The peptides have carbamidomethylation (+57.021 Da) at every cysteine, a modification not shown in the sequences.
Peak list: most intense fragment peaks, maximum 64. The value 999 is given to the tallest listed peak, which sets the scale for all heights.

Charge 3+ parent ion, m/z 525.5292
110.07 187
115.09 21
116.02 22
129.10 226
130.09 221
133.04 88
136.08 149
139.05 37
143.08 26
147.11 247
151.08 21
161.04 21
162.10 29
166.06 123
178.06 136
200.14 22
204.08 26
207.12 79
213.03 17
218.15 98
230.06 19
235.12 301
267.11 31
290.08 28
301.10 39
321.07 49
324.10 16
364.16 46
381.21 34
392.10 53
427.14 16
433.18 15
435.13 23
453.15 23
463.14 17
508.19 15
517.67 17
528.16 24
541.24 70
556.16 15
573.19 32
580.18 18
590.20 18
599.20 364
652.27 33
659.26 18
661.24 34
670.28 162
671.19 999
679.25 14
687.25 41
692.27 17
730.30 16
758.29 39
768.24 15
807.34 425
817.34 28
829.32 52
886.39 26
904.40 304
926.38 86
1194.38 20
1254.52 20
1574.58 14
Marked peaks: 147.11 [y1], 218.15 [y2], 381.21 [y3], 541.24 [y4], 670.28 [y5], 807.34 [y6], 904.40 [y7], 1254.52 [y11], 321.07 [b2], 392.10 [b3], 463.14 [b4], 671.19 [b6], 768.24 [b7], 517.67 [b9^2+], 1194.38 [b10], 129.10 [y1-H2O], 130.09 [y1-NH3], 200.14 [y2-H2O], 652.27 [y5-H2O], 886.39 [y7-H2O], 133.04 [a1], 1574.58 [p], 115.09 [AA-CO internal], 143.08 [AA internal], 207.12 [PH-CO internal], 235.12 [PH internal], 267.11 [HE internal], 290.08 [EC internal], 324.10 [CY internal], 364.16 [PHE internal], 427.14 [HEC internal], 435.13 [ECY-H2O internal], 453.15 [ECY internal], 590.20 [HECY internal], 687.25 [PHECY internal], 758.29 [PHECYA internal], 110.07 [imm H], 136.08 [imm Y]
Possible peptides:
1. CCAAADPHECYAK with a sodium ion in place of a proton (+21.982 Da) (unlocalised) | 90%
Organism: Homo sapiens

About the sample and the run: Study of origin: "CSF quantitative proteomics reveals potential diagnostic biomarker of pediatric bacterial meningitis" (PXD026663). Sample: Homo sapiens. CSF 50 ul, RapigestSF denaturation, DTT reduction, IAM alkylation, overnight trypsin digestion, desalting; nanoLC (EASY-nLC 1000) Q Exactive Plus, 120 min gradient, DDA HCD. Recorded for this sample: material: cerebrospinal fluid. Protein digestion was performed with trypsin. The peak lists were processed by MaxQuant, which moves fragments of known charge to their 1+ m/z.